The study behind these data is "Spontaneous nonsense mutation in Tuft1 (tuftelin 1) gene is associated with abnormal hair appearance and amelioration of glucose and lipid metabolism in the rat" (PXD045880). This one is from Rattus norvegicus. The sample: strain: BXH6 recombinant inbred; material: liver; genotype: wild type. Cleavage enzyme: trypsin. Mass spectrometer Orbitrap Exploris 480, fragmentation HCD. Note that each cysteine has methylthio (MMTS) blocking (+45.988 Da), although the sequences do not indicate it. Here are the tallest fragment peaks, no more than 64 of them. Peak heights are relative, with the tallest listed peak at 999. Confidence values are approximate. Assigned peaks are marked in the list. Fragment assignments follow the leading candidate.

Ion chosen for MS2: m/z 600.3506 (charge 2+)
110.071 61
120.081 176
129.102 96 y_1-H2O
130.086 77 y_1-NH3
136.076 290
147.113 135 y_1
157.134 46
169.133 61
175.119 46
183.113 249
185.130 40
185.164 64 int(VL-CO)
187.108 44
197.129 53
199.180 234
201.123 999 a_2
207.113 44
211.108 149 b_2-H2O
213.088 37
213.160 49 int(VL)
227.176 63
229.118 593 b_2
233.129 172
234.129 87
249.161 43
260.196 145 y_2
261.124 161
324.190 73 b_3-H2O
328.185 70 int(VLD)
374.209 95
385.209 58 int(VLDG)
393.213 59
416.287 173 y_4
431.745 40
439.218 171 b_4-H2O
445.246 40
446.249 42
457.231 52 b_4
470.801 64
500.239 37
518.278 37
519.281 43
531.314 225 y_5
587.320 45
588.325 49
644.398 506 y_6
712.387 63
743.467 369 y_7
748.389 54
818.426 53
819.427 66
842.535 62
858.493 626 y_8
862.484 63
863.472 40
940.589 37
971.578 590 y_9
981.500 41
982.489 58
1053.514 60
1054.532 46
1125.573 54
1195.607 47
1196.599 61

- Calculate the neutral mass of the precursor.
  M = (m/z − 1.00728) × 2 = 1198.687 Da.

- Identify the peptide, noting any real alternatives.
  - EVLDVLDGVLK (very high)

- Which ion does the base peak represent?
  m/z 201.123 = a_2; the first 2 residues (EV), charge 1+, minus CO.

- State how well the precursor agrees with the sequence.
  Taking 600.3477 as the calculated m/z, the error equals +4.8 ppm.